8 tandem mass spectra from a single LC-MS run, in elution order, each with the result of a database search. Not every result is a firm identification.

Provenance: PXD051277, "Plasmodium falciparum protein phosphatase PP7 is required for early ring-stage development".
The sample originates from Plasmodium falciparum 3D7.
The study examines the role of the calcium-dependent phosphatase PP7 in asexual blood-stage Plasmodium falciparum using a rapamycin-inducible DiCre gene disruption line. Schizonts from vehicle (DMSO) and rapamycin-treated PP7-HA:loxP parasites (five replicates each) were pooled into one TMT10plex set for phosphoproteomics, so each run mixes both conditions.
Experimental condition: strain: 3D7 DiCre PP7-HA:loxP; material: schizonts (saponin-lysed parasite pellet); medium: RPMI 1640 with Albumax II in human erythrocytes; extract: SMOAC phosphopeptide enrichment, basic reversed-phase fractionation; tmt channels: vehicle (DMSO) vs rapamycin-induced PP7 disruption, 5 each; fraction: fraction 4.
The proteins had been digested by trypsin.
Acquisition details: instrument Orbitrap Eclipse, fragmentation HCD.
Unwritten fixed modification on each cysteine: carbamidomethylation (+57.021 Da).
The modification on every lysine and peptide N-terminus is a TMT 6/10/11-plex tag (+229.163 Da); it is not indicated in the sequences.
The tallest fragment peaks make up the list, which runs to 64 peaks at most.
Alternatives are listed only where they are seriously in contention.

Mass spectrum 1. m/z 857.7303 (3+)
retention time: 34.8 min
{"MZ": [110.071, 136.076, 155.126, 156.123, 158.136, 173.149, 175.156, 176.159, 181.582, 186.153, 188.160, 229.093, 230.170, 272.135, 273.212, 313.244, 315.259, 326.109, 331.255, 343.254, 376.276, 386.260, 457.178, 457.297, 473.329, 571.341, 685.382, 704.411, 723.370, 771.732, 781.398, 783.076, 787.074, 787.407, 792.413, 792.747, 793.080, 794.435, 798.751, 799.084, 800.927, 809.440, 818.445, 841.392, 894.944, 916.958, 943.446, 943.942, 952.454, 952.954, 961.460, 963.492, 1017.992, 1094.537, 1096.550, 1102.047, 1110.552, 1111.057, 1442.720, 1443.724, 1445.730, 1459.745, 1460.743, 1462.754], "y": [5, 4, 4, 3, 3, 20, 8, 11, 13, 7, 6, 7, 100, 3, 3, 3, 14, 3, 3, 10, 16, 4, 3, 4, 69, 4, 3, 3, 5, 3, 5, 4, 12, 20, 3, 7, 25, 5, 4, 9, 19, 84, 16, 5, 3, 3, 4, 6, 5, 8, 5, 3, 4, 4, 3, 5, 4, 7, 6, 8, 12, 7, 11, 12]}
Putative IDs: {"INNNNY(+79.97)SNSRSSS(+79.97)RDPK": "unlikely", "INNNNY(+79.97)SNSRS(+79.97)SSRDPK": "unlikely", "INNNNY(+79.97)SNSRSS(+79.97)SRDPK": "unlikely", "INNNNY(+79.97)SNS(+79.97)RSSSRDPK": "unlikely"}
These differ only in where the modification sits.
Peak annotations (top candidate):
mz,ion
136.08,immonium Y
230.17,tag ion
315.26,a1
343.25,b1
376.28,y1
457.30,b2
473.33,y2
571.34,b3
685.38,b4

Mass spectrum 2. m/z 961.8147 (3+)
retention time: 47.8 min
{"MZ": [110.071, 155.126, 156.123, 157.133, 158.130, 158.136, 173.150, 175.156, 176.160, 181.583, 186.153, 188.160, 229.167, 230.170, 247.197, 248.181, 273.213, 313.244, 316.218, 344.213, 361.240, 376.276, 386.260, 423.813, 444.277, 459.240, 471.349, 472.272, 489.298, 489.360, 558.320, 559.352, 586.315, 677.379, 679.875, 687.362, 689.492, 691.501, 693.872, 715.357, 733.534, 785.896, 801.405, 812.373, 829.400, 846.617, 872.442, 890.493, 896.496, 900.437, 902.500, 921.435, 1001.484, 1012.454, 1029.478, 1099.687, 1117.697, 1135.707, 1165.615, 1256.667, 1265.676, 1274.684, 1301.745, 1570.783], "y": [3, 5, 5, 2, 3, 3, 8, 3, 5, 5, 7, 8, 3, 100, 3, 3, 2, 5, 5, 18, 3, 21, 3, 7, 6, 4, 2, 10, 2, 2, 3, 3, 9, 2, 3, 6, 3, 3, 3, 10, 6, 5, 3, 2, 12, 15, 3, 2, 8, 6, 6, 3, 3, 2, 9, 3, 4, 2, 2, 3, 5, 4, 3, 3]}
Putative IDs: {"NQNENAEKS(+79.97)DS(+79.97)SDLKK": "possible", "NQNENAEKS(+79.97)DSS(+79.97)DLKK": "possible"}
These differ only in where the modification sits.
Organism: Plasmodium falciparum
Peak annotations (top candidate):
mz,ion
230.17,tag ion
316.22,a1
344.21,b1
376.28,y1
423.81,y3(2+)
444.28,a2
472.27,b2
558.32,a3
559.35,y6-98(2+)
586.32,b3
687.36,a4
693.87,b8(2+)
715.36,b4
733.53,y2
785.90,b10-98(2+)
801.41,a5
812.37,b5-17
829.40,b5
846.62,y3
872.44,a6
900.44,b6
1001.48,a7
1012.45,b7-17
1029.48,b7
1117.70,y6-98
1570.78,b10-98

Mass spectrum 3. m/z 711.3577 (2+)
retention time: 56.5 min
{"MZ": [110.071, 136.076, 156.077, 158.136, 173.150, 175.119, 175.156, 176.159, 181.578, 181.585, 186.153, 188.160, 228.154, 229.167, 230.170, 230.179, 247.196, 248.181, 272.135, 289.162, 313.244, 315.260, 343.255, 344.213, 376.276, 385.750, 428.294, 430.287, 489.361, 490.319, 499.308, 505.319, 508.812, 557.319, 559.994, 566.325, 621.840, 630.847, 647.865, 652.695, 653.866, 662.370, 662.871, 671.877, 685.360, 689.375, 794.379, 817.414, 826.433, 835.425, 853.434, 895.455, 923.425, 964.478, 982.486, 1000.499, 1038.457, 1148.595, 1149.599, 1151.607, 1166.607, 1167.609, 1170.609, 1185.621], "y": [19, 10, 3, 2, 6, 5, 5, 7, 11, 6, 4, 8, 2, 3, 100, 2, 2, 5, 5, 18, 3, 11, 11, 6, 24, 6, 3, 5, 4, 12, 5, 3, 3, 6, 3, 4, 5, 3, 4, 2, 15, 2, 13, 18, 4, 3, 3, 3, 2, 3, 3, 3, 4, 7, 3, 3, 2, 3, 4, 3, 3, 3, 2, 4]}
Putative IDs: {"ISS(+79.97)YGDNK": "possible", "ISSY(+79.97)GDNK": "possible"}
These differ only in where the modification sits.
Organism: Plasmodium falciparum
Peak annotations (top candidate):
mz,ion
136.08,immonium Y
230.17,tag ion
315.26,a1
343.26,b1
376.28,y1
430.29,b2
490.32,y2
499.31,b3-98
662.37,y4

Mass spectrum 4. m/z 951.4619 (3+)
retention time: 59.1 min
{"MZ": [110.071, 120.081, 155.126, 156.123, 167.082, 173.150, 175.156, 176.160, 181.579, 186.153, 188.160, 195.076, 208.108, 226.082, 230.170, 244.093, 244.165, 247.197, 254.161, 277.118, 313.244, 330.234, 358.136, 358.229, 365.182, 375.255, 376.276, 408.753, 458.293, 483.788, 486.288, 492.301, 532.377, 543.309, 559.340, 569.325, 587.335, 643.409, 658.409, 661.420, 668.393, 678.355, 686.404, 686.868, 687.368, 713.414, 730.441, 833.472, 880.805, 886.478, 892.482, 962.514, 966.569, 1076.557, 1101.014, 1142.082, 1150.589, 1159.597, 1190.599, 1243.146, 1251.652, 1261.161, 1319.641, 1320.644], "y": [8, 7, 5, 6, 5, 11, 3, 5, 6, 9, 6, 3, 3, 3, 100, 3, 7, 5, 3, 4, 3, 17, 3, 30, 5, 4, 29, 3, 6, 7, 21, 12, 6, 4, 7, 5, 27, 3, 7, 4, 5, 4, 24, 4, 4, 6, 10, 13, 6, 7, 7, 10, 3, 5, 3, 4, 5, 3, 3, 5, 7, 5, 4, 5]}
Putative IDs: {"QQTVFENNEISAT(+79.97)PRS(+79.97)ERK": "likely", "QQTVFENNEIS(+79.97)ATPRS(+79.97)ERK": "unlikely"}
These differ only in where the modification sits.
Organism: Plasmodium falciparum
Peak annotations (top candidate):
mz,ion
120.08,immonium F
226.08,internal EN-18
230.17,tag ion
244.09,internal EN
254.16,internal PR
277.12,internal FE
330.23,a1
358.14,internal ENN
358.23,b1
376.28,y1
458.29,a2
486.29,b2
492.30,y6-98(2+)
532.38,y2
559.34,a3
569.33,b3-18
587.34,b3
643.41,y3-18
658.41,a4
661.42,y3
668.39,b4-18
686.40,b4
730.44,y4-98
833.47,b5
962.51,b6
1076.56,b7
1190.60,b8
1319.64,b9
1320.64,b9 iso1

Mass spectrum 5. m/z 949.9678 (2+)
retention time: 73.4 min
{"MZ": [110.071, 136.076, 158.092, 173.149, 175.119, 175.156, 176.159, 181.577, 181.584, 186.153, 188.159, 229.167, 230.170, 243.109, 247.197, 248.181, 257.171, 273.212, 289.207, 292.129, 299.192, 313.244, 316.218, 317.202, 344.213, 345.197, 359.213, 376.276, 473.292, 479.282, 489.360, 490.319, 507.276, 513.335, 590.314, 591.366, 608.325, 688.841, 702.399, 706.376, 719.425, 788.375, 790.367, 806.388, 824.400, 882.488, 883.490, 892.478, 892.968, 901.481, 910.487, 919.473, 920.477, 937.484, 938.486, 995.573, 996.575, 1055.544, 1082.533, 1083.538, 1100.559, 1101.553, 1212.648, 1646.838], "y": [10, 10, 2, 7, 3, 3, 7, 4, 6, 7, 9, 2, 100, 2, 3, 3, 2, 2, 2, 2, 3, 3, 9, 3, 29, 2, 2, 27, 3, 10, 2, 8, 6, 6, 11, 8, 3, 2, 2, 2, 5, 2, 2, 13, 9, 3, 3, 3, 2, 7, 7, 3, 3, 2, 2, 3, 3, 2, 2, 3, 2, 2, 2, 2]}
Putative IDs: {"NYTT(+79.97)DLYQTNK": "probable", "NYT(+79.97)TDLYQTNK": "unlikely"}
These differ only in where the modification sits.
Organism: Plasmodium falciparum
Residues the ladder does not order: T4-D5
Peak annotations (top candidate):
mz,ion
136.08,immonium Y
230.17,tag ion
316.22,a1
344.21,b1
376.28,y1
473.29,y2-17
479.28,a2
490.32,y2
507.28,b2
590.31,b3-18
591.37,y3
608.33,b3
702.40,y4-17
719.43,y4
806.39,b5-98
882.49,y5
883.49,y5 iso1
919.47,b6-98
920.48,b6-98 iso1
995.57,y6
996.58,y6 iso1
1082.53,b7-98

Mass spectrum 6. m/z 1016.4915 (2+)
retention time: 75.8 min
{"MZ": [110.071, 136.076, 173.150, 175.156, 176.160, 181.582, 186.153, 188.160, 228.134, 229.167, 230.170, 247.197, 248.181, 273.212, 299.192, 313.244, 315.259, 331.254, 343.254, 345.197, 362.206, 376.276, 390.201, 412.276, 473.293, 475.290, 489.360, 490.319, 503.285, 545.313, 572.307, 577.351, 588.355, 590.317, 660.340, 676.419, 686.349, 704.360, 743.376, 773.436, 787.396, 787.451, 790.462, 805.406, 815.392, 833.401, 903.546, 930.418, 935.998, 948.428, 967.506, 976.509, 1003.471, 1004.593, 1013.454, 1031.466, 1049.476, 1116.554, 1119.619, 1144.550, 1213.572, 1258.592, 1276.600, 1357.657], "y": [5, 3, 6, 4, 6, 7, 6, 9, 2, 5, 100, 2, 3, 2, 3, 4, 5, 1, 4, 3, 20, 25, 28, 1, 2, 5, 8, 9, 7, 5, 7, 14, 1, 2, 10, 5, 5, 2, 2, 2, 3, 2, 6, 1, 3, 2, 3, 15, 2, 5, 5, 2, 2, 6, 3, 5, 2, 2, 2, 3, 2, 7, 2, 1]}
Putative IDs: {"CLS(+79.97)NEDTLNVSNK": "likely", "CLSNEDT(+79.97)LNVSNK": "unlikely"}
These differ only in where the modification sits.
Organism: Plasmodium falciparum
Peak annotations (top candidate):
mz,ion
228.13,internal LN
230.17,tag ion
362.21,a1
376.28,y1
390.20,b1
473.29,y2-17
475.29,a2
490.32,y2
503.29,b2
572.31,b3-98
577.35,y3
676.42,y4
686.35,b4-98
773.44,y5-17
790.46,y5
815.39,b5-98
903.55,y6
930.42,b6-98
967.51,parent-98(2+)
1004.59,y7
1031.47,b7-98
1119.62,y8
1144.55,b8-98
1258.59,b9-98
1357.66,b10-98

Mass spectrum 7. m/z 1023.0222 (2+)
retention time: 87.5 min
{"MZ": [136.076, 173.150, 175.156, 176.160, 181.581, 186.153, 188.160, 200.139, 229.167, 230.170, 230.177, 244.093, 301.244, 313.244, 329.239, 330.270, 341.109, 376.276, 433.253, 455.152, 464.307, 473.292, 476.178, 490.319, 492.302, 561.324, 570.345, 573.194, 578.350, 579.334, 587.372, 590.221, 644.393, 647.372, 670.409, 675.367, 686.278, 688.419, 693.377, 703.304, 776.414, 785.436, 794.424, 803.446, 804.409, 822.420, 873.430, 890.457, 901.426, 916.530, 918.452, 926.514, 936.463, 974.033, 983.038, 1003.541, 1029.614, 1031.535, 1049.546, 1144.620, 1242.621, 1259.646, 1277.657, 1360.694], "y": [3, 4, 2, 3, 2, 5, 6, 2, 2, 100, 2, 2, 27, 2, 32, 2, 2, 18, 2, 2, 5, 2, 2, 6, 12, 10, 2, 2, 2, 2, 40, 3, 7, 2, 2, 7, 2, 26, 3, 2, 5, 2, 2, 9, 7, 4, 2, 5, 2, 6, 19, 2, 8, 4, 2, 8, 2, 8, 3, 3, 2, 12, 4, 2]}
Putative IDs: {"VYS(+79.97)NENIIDTPNK": "confident"}
Organism: Plasmodium falciparum
Residues the ladder does not order: S3-N6
Peak annotations:
mz,ion
136.08,immonium Y
230.17,tag ion
244.09,internal NE
301.24,a1
329.24,b1
376.28,y1
464.31,a2
473.29,y2-17
490.32,y2
492.30,b2
561.32,b3-98
570.35,y3-17
587.37,y3
670.41,y4-18
675.37,b4-98
688.42,y4
785.44,y5-18
803.45,y5
804.41,b5-98
916.53,y6
918.45,b6-98
974.03,parent-98(2+)
1029.61,y7
1031.54,b7-98
1144.62,b8-98
1259.65,b9-98
1360.69,b10-98

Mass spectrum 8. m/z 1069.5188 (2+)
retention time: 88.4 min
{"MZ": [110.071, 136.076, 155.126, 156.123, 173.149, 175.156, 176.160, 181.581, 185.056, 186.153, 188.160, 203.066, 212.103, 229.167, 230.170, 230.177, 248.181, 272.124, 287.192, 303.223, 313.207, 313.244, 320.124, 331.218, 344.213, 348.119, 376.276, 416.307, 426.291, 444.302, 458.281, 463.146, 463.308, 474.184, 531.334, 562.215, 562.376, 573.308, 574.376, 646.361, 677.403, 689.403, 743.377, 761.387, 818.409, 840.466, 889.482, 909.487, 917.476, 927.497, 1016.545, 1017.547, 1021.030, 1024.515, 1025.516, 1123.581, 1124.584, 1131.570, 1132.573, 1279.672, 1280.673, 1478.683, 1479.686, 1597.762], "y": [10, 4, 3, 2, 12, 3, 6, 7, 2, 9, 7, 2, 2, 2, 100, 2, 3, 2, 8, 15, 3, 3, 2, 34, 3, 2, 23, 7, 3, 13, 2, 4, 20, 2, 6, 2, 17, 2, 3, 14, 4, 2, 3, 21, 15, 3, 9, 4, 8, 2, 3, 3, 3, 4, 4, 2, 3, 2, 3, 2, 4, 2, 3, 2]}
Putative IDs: {"TISDDGVVDS(+79.97)YDVSK": "confident"}
Organism: Plasmodium falciparum
Residues the ladder does not order: none
Peak annotations:
mz,ion
136.08,immonium Y
185.06,internal SD-18
203.07,internal SD
230.17,tag ion
272.12,internal DGV
303.22,a1
331.22,b1
376.28,y1
416.31,a2
426.29,b2-18
444.30,b2
463.31,y2
531.33,b3
562.38,y3
646.36,b4
677.40,y4
743.38,b5-18
761.39,b5
818.41,b6
840.47,y5
889.48,a7
909.49,y6-98
917.48,b7
1016.55,b8
1017.55,b8 iso1
1024.52,y7-98
1025.52,y7-98 iso1
1123.58,y8-98
1124.58,y8-98 iso1
1131.57,b9
1279.67,y10-98
1478.68,b12-98
1479.69,b12-98 iso1